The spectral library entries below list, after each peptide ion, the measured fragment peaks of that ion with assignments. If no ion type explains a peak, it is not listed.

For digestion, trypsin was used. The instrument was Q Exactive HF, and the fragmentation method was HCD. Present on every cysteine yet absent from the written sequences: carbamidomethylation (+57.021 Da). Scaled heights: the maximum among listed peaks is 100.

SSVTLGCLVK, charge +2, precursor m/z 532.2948
74.061 <18> (imm. T)
84.082 <34> (imm. K-NH3)
86.097 <65> (imm. L/I)
129.103 <37> (y1-H2O)
130.087 <25> (y1-NH3)
147.077 <51> (a2)
147.113 <46> (y1)
157.061 <19> (b2-H2O)
159.112 <22> (SV-CO internal)
173.129 <36> (VT-CO internal)
175.072 <59> (b2)
183.113 <19> (VT-H2O internal)
187.108 <8> (SV internal)
187.145 <18> (TL-CO internal)
201.124 <40> (VT internal)
215.139 <12> (TL internal)
218.060 <18> (GC internal)
246.182 <23> (y2)
256.130 <56> (b3-H2O)
331.144 <55> (LGC internal)
357.177 <28> (b4-H2O)
359.266 <15> (y3)
375.188 <12> (b4)
430.216 <9> (GCLV internal)
432.193 <9> (TLGC internal)
436.258 <10> (y8-H2O++)
519.298 <12> (y4)
576.318 <85> (y5)
689.402 <57> (y6)
790.450 <100> (y7)
889.523 <15> (y8)
Confidence: high, 99%

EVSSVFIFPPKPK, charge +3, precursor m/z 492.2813
102.056 <7> (a1)
120.081 <100> (imm. F)
129.103 <15> (y1-H2O)
130.087 <3> (y1-NH3)
147.077 <6> (SS-CO internal)
147.113 <4> (y1)
159.113 <7> (VS-CO internal)
175.072 <3> (SS internal)
187.108 <35> (VS internal)
201.124 <24> (a2)
211.108 <9> (b2-H2O)
217.133 <6> (FP-CO internal)
219.149 <10> (VF-CO internal)
226.155 <20> (y2-H2O)
229.122 <4> (b2)
233.165 <26> (FI-CO internal)
244.166 <22> (y2)
245.129 <7> (FP internal)
247.144 <7> (VF internal)
256.130 <14> (VSS-H2O internal)
261.160 <13> (FI internal)
274.141 <7> (VSS internal)
283.687 <12> (y5++)
298.141 <5> (b3-H2O)
323.208 <24> (PPK internal)
334.177 <4> (SVF internal)
360.228 <4> (VFI internal)
385.174 <4> (b4-H2O)
421.210 <6> (SSVF internal)
469.314 <16> (y4)
484.243 <6> (b5-H2O)
566.368 <67> (y5)
713.437 <26> (y6)
826.520 <6> (y7)
973.587 <6> (y8)
Confidence: high, 99%